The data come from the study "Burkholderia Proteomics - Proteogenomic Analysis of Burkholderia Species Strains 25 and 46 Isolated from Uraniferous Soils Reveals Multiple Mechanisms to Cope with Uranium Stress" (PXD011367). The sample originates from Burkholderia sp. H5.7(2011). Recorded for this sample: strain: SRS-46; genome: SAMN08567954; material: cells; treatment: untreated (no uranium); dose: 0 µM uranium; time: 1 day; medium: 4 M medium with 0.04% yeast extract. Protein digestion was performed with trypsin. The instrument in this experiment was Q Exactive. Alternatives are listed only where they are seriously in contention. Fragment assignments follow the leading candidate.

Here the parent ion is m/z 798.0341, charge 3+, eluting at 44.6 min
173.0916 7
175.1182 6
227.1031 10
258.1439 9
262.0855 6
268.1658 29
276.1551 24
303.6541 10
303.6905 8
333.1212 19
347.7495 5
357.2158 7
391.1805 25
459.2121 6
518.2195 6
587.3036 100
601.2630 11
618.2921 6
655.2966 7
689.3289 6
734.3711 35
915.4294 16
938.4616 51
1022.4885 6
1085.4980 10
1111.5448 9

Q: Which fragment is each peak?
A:
ion	m/z
b2	173.0916
internal PE	227.1031
y2-H2O	258.1439
internal NM(+15.99)	262.0855
b3-H2O	268.1658
y2	276.1551
internal ANM(+15.99)	333.1212
b4	357.2158
y3	391.1805
y5	587.3036
b6-NH3	601.2630
b6	618.2921
b7	689.3289
y6	734.3711
b9	915.4294
y8	938.4616
y9	1085.4980

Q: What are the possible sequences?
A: ATIANM(+15.99)APEYGATM(+15.99)GFFPVDEK (high)

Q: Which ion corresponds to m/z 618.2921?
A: m/z 618.2921 represents b6, namely the first 6 residues (ATIANM), charge 1+.

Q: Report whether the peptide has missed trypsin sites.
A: Missed cleavages: none.